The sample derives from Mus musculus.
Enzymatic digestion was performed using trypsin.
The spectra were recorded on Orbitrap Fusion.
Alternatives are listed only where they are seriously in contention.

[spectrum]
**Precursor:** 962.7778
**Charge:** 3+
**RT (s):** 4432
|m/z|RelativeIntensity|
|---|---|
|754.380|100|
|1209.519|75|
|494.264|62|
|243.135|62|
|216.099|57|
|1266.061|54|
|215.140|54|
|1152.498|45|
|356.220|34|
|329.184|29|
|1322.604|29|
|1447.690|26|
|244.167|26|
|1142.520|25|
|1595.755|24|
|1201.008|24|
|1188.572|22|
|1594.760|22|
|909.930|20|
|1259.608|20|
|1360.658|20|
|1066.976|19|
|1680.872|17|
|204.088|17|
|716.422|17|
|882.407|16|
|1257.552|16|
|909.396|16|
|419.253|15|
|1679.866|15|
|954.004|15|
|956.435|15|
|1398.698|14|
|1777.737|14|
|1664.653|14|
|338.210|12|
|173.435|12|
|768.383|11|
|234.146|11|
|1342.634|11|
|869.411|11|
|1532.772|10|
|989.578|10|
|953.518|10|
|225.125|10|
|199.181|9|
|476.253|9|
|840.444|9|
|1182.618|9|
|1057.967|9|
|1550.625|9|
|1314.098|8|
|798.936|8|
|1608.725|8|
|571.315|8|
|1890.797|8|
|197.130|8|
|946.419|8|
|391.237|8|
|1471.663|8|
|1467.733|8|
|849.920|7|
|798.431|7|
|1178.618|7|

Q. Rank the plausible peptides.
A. EIILNGNEEEHHESIWSDPYPYSK [0.99]

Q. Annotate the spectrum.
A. 234.146 (y2), 494.264 (y4), 869.411 (y7), 956.435 (y8), 1142.520 (y9), 1342.634 (y11), 1471.663 (y12), 1608.725 (y13), 1152.498 (y19^2+), 1209.519 (y20^2+), 1266.061 (y21^2+), 1322.604 (y22^2+), 243.135 (b2), 356.220 (b3), 1066.976 (b18^2+), 476.253 (y4-H2O), 1201.008 (y20-NH3^2+), 1257.552 (y21-NH3^2+), 1314.098 (y22-NH3^2+), 225.125 (b2-H2O), 338.210 (b3-H2O), 1057.967 (b18-H2O^2+), 215.140 (a2)
Probable second peptide in the scan: VIDKDGIHNLENIAFPK [z=2] - 244.167 (y2), 391.237 (y3), 571.315 (b5), 1182.618 (y10), 1679.866 (b15)